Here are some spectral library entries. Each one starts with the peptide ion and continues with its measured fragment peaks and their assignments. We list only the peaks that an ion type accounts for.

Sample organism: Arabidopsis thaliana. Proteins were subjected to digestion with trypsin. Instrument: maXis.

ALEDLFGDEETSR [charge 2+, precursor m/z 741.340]
245.077  102 "int(ED)"
262.148  42 "y(2)"
314.167  103 "b(3)"
358.159  237 "int(LED)"
363.197  63 "y(3)"
376.185  59 "int(DLF)"
411.187  124 "b(4)-H2O"
429.195  281 "b(4)"
433.208  43 "int(DLFG)"
492.234  67 "y(4)"
514.284  112 "a(5)"
542.278  97 "b(5)"
621.280  181 "y(5)"
689.344  61 "b(6)"
736.309  147 "y(6)"
793.330  999 "y(7)"
940.396  968 "y(8)"
1053.475  164 "y(9)"
1168.512  265 "y(10)"
1297.545  170 "y(11)"
Probability: 99%